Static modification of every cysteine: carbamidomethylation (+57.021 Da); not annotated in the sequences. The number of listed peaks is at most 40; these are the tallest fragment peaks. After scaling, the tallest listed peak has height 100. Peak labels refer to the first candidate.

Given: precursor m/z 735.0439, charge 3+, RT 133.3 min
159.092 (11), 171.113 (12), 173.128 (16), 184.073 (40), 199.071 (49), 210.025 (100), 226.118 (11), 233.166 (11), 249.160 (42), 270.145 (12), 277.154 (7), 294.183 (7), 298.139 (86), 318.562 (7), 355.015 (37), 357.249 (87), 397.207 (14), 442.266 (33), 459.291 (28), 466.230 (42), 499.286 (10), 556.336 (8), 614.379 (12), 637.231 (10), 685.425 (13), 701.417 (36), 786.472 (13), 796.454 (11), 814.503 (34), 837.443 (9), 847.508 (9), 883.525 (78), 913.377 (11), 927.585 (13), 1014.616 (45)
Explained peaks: 357.249 [y3 +PLK]; 685.425 [y7]; 786.472 [y8 +T]; 883.525 [y9 +P]; 442.266 [y9(2+)]; 277.154 [b2 +YI]; 913.377 [b7]; 249.160 [a2]; 270.145 [int(PTA)]
Best hit: YIFMDNEFFLPTATGVPLK
Estimated probability: 90%
Next best: none close
Mods: none | Monoisotopic mass: 2202.1071 Da | Share of listed intensity explained: 31% | Backbone bonds with an ion: 6 of 18 | Taxon: Salmo salar

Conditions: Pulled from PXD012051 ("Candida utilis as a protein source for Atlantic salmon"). Sample source (organism): Salmo salar. Conditions of this sample: material: blood plasma. The proteins underwent trypsin digestion. The spectra were recorded on Q Exactive.